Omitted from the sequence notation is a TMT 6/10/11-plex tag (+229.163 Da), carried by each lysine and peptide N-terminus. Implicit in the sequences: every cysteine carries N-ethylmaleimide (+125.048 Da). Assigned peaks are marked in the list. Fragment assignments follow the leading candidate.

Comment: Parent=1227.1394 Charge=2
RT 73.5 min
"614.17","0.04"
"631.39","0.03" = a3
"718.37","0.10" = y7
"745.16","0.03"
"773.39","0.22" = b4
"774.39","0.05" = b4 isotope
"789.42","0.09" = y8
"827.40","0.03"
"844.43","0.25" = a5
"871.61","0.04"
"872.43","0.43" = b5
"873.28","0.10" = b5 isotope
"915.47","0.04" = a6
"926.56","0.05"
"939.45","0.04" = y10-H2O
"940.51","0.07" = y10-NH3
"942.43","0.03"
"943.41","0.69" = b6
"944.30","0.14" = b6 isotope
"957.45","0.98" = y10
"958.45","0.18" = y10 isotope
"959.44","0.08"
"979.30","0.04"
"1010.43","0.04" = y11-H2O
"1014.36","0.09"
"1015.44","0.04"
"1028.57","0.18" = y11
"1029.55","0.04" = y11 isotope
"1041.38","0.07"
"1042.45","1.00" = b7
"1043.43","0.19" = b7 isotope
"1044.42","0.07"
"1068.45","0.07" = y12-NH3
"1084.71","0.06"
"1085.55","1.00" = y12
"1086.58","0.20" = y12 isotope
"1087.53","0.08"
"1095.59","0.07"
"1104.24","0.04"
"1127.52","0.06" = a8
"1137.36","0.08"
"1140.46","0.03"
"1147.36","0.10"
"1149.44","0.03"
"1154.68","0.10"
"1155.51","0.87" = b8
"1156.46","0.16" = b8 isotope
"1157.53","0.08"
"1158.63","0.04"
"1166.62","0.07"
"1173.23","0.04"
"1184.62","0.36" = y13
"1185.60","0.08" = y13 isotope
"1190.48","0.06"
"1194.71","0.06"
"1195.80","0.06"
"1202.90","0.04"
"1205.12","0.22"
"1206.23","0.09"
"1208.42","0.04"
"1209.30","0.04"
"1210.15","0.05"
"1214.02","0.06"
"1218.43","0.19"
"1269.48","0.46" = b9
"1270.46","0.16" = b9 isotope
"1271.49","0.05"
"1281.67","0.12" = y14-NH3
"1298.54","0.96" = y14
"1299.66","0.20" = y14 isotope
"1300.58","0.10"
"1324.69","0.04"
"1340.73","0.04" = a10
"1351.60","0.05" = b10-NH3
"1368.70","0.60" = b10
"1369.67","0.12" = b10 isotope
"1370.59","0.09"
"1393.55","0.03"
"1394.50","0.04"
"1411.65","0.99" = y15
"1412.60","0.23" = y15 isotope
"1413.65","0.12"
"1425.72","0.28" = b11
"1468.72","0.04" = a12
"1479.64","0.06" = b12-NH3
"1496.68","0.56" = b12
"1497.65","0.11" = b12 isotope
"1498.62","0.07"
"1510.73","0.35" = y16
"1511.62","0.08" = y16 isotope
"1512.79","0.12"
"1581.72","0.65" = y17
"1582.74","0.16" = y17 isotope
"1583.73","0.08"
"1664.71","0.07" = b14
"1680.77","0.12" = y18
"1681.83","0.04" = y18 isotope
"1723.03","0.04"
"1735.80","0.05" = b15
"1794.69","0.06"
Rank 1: SNCNVAVINVGAPAAGMNAAVR
P(correct): 0.99
Modifications: only the fixed ones; Chemical formula: C100[13C]4H174N31[15N]O32S2; Mass error: +5.1 ppm; Backbone bonds with an ion: 11 of 21; Organism: Mus musculus; Measured neutral mass: 2452.264 Da; Order not fixed by the main ion series: S1-N4, P13-A14, G16-R22

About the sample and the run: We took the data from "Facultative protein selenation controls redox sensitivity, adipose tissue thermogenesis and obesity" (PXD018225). organism=Mus musculus. The enzyme used for digestion was trypsin. Acquired on LTQ Orbitrap Velos with CID. Low-resolution MS/MS; allow 0.5 m/z on fragment masses.